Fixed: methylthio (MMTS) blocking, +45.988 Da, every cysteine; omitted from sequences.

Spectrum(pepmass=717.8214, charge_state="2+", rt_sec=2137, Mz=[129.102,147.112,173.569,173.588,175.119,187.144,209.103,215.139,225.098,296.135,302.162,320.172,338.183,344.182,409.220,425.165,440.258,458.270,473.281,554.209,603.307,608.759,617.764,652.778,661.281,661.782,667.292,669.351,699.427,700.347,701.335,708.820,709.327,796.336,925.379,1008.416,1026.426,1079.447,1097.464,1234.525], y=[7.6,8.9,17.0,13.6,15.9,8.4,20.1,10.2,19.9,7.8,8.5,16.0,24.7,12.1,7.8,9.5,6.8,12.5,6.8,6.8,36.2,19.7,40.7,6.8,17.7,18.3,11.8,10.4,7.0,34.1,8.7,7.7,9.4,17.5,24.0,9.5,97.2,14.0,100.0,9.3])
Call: ISHATEELETCR
Estimated probability: 99%
Calculated mass: 1433.6279 Da; Precursor error: +0.2 ppm; From protein: Melanoma inhibitory activity protein 2 (Mia2, Q91ZV0); Species: Mus musculus; Observed mass: 1433.628 Da
Labelled peaks:
175.119,y1
209.103,internal HA
225.098,internal SH
296.135,internal SHA
320.172,b3-H2O
338.183,b3
344.182,internal LET
409.220,b4
425.165,y3
554.209,y4
608.759,y10-H2O(2+)
617.764,y10(2+)
661.281,y11(2+)
661.782,y11(2+) iso1
667.292,y5
708.820,parent-H2O(2+)
709.327,parent-H2O(2+) iso1
796.336,y6
925.379,y7
1008.416,y8-H2O
1026.426,y8
1079.447,y9-H2O
1097.464,y9
1234.525,y10

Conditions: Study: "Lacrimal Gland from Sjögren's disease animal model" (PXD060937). This one is from Mus musculus. Recorded for this sample: material: lacrimal gland; strain: BALB/c; health: healthy control; time: 38 weeks of age; extract: urea lysate, S-Trap tryptic digest. The digest was prepared with trypsin. The mass spectrometer used was Orbitrap Fusion ETD, with HCD as the fragmentation method.